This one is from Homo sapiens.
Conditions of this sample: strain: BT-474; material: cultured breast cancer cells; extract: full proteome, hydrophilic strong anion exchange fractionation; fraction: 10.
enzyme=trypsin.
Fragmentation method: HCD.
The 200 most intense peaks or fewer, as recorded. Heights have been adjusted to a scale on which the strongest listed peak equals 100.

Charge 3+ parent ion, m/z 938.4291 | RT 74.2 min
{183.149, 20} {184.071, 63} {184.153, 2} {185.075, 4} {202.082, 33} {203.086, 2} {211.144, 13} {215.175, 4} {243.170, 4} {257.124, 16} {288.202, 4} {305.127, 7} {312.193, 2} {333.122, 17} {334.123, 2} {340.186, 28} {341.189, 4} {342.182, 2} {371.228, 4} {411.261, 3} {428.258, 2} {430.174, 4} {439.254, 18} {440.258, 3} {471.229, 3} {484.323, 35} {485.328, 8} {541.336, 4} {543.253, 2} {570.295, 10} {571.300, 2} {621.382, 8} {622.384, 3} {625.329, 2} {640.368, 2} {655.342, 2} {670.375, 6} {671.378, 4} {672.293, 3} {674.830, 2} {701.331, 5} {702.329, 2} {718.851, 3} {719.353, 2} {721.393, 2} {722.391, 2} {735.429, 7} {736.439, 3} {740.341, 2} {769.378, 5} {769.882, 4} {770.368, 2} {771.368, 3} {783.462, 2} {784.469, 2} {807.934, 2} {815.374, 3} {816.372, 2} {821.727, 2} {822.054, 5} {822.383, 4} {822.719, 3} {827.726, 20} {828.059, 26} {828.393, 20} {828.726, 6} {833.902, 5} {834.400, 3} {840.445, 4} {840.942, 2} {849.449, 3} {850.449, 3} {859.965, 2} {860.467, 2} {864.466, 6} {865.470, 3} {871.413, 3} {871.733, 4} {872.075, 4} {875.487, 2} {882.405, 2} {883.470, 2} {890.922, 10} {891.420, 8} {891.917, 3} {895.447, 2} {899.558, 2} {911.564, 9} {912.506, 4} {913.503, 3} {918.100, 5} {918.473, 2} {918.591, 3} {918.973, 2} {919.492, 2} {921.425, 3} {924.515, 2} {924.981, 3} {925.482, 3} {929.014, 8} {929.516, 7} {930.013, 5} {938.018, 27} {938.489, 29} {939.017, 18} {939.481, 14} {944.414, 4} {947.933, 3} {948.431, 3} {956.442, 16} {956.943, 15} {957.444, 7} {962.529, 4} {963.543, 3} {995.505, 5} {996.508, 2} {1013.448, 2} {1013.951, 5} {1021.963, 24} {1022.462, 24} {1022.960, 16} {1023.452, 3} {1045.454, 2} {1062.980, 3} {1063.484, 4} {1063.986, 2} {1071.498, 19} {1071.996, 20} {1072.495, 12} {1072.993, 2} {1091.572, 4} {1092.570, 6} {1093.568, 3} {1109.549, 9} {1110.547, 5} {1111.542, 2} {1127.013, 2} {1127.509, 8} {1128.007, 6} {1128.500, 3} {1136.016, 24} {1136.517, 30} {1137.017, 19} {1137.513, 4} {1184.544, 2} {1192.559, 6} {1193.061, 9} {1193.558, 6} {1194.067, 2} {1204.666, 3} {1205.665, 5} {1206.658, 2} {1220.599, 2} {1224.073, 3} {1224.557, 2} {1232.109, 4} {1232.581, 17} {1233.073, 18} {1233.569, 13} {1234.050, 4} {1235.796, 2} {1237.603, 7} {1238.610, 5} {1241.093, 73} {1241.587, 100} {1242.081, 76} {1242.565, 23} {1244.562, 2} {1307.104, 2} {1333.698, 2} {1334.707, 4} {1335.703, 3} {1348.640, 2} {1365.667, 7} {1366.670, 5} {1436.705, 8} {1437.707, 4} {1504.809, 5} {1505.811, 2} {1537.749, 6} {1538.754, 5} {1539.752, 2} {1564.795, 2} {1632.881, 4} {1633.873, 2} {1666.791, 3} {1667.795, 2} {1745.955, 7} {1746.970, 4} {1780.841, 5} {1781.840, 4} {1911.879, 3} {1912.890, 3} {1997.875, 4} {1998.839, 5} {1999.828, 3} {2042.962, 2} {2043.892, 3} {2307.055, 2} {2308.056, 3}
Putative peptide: (carb)-SAMPIEVMMNETAQQNMENHPVIR
Certainty: 99%
Next best: nothing close
Elemental formula: C115H189N35O39S4
Mass error: -3.9 ppm
From protein: Cleavage stimulation factor subunit 1 (CSTF1, Q05048)
Protein positions: 144-167
Protein's organism: Homo sapiens
Neutral mass: 2812.265 Da
Residues whose order the peaks leave open: S1-A2, P21-V22, I23-R24
Peaks accounted for: 1241.587 is y21++ iso1; 1242.081 is y21++ iso2; 1241.093 is y21++; 184.071 is b2-H2O; 484.323 is y4; 202.082 is b2; 1136.517 is y19++ iso1; 340.186 is internal PIE; 828.059 is y21+++ iso1; 1022.462 is y17++ iso1; 1136.016 is y19++; 1021.963 is y17++; 827.726 is y21+++; 183.149 is internal PI-CO; 1071.996 is y18++ iso1; 828.393 is y21+++ iso2; 1071.498 is y18++; 1137.017 is y19++ iso2; 1233.073 is y21-NH3++ iso1; 439.254 is internal PIEV; 1232.581 is y21-NH3++; 333.122 is b3; 956.442 is y16++; 257.124 is internal QQ; 1022.960 is y17++ iso2; 956.943 is y16++ iso1; 211.144 is internal PI; 1233.569 is y21-NH3++ iso2; 1072.495 is y18++ iso2; 890.922 is y15++; 570.295 is internal PIEVM; 1193.061 is y20++ iso1; 1109.549 is y9; 485.328 is y4 iso1; 891.420 is y15++ iso1; 621.382 is y5; 1127.509 is y19-NH3++; 1436.705 is y12; 1365.667 is y11; 305.127 is a3; 957.444 is y16++ iso2; 735.429 is y6; 1237.603 is y10; 1192.559 is y20++; 864.466 is y7; 1128.007 is y19-NH3++ iso1; 1537.749 is y13; 1193.558 is y20++ iso2; 828.726 is y21+++ iso3; 1110.547 is y9 iso1; 1366.670 is y11 iso1; 833.902 is y14++; 1780.841 is y15; 701.331 is internal PIEVMM; 1238.610 is y10 iso1; 995.505 is y8; 1538.754 is y13 iso1; 769.378 is y13++; 1013.951 is y17-NH3++ iso1; 288.202 is y2; 1781.840 is y15 iso1; 185.075 is b2-H2O iso1; 1137.513 is y19++ iso3; 1437.707 is y12 iso1; 430.174 is b4; 341.189 is internal PIE iso1; 1063.484 is y18-NH3++ iso1; 769.882 is y13++ iso1; 440.258 is internal PIEV iso1; 1911.879 is y16; 1666.791 is y14; 1128.500 is y19-NH3++ iso2; 1912.890 is y16 iso1; 1062.980 is y18-NH3++; 947.933 is y16-NH3++; 891.917 is y15++ iso2; 718.851 is y12++; 622.384 is y5 iso1; 948.431 is y16-NH3++ iso1; 471.229 is internal MPIE; 736.439 is y6 iso1; 865.470 is y7 iso1; 834.400 is y14++ iso1; 771.368 is b7; 203.086 is internal AM; 996.508 is y8 iso1; 1013.448 is y17-NH3++; 1072.993 is y18++ iso3; 702.329 is internal PIEVMM iso1; 1127.013 is y19-H2O++; 571.300 is internal PIEVM iso1; 342.182 is internal MPI; 334.123 is b3 iso1; 1667.795 is y14 iso1; 719.353 is y12++ iso1; 882.405 is y15-NH3++; 674.830 is y11-NH3++; 1539.752 is y13 iso2; 184.153 is internal PI-CO iso1; 1063.986 is y18-NH3++ iso2; 1348.640 is y11-NH3; 1111.542 is y9 iso2; 543.253 is b5; 1194.067 is y20++ iso3